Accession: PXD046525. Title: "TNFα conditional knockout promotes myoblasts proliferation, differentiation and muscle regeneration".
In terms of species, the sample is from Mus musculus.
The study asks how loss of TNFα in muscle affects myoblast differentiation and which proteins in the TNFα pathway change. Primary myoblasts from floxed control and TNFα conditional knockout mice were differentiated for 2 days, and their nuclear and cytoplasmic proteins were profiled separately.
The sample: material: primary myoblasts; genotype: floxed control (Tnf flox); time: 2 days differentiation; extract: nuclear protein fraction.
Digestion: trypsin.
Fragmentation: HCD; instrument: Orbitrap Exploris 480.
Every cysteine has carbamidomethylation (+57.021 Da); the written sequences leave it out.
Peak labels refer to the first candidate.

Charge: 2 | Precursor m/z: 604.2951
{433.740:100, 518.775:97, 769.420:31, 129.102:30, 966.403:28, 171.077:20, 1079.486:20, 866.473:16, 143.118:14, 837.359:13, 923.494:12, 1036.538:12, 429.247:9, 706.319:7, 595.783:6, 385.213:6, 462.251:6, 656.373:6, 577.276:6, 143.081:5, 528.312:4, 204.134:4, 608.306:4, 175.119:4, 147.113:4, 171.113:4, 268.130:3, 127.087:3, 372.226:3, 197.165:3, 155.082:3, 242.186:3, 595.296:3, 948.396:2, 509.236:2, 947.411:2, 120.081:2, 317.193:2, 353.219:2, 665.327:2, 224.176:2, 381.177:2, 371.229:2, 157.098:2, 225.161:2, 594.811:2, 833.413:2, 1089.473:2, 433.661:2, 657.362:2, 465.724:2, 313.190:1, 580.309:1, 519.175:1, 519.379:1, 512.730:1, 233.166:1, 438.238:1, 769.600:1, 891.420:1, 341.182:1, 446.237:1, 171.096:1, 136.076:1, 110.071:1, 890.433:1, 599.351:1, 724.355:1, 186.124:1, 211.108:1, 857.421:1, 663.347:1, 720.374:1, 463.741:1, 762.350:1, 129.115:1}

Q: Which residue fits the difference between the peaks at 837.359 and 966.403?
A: Taking the difference yields 129.044, in agreement with glutamate (E), residue mass 129.043.

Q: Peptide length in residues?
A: Peptide length = 10 residues.

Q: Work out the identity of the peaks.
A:
y8 966.403
y9 1079.486
y7 837.359
y6 706.319
p-NH3++ 595.783
y5 577.276
y1 175.119
b2 242.186
y8-H2O 948.396
y3 317.193
b3-H2O 353.219
b2-H2O 224.176
b3 371.229
b2-NH3 225.161
y4 446.237
b6 762.350
imm. R 129.115

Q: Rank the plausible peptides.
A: KLEMEMEAAR, probability 99%